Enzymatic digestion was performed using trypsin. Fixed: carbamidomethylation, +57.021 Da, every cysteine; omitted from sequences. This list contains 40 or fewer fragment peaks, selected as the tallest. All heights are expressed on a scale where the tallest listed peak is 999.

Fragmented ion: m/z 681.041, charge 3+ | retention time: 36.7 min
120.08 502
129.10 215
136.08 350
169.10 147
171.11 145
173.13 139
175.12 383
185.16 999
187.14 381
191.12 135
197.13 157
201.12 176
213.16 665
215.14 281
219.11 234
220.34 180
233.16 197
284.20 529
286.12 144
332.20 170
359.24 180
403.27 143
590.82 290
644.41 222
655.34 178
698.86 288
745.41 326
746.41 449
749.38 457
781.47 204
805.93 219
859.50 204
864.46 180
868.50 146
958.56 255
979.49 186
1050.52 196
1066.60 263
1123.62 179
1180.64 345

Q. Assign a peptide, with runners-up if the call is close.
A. VIAFITSEGGPTSHTAILAR
Probability correct: 99%
Other possibilities: none found

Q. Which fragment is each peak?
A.
120.08 imm F
175.12 y1
185.16 a2
187.14 internal IT-CO
191.12 internal AF-CO
197.13 internal IT-H2O
213.16 b2
215.14 internal IT
219.11 internal AF
284.20 b3
332.20 internal IAF
359.24 y3
590.82 y12++
644.41 y6
655.34 y13++
698.86 y14++
749.38 y15++
781.47 y7
805.93 y16++
868.50 y8
1066.60 y10
1123.62 y11
1180.64 y12

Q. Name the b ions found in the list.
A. b2 and b3.

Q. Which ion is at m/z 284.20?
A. The m/z 284.20 peak is b3, meaning the first 3 residues (VIA), charge 1+.